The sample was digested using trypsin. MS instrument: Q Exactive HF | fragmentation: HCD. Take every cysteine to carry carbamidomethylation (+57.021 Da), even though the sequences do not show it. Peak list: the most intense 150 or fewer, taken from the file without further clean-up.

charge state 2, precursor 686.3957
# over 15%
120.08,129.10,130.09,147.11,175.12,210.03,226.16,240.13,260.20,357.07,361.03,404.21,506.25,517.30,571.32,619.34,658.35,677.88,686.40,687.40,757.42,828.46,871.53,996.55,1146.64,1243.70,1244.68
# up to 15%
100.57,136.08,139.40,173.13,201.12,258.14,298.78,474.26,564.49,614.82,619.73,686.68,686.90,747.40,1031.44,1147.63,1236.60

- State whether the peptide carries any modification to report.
  Nope.

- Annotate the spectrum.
  y1-H2O 129.10, y1-NH3 130.09, y1 147.11, b2 226.16, y2-H2O 258.14, y4 404.21, y5 517.30, precursor-NH3²⁺ 677.88, precursor²⁺ 686.40, precursor²⁺ M+1 686.90, y8 871.53, y11 1146.64, y12 1243.70

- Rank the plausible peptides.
  KPSSTLQILGAEK (confidence 0.99)

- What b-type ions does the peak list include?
  b2.

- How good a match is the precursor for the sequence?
  The deviation from the calculated m/z of 686.3957 is -0.1 ppm.

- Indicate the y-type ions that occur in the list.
  y1, y4, y5, y8, y11 and y12.